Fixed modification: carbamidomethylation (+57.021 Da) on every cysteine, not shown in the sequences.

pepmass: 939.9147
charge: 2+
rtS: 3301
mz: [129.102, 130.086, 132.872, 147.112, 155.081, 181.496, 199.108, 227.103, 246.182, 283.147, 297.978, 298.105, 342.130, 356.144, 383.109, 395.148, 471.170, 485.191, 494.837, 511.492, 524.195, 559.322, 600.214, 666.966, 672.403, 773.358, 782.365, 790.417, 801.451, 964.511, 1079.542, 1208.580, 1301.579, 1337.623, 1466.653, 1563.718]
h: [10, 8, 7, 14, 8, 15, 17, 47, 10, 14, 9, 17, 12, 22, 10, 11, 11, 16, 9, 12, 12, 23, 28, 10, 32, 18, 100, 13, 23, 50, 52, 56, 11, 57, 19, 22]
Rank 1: EADPEEEDYELNQAVK, 99%
Formula: C79H119N19O34 | Monoisotopic mass: 1877.8167 Da | Backbone bonds with an ion: 11 of 15 | From protein: K(+) efflux antiporter 3 (KIW84_072687, A0A9D4VLY1) | Protein's organism: Pisum sativum | Observed mass: 1877.815 Da
Fragment ions: 147.112 -> y1; 246.182 -> y2; 559.322 -> y5; 672.403 -> y6; 801.451 -> y7; 964.511 -> y8; 1079.542 -> y9; 1208.580 -> y10; 1337.623 -> y11; 1466.653 -> y12; 1563.718 -> y13; 782.365 -> y13(2+); 129.102 -> y1-18; 130.086 -> y1-17; 773.358 -> y13-18(2+); 298.105 -> b3-18; 524.195 -> b5-18; 199.108 -> internal PE-28; 227.103 -> internal PE; 342.130 -> internal DPE; 356.144 -> internal PEE; 471.170 -> internal DPEE; 485.191 -> internal PEEE; 600.214 -> internal PEEED

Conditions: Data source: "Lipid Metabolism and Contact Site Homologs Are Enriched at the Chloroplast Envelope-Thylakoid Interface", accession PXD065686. Taxonomy: Lathyrus oleraceus. The sample: material: chloroplast membrane fraction; extract: sucrose gradient membrane fraction, in-gel tryptic digest. Protease for the digest: trypsin. What were the spectra measured on? Orbitrap Eclipse.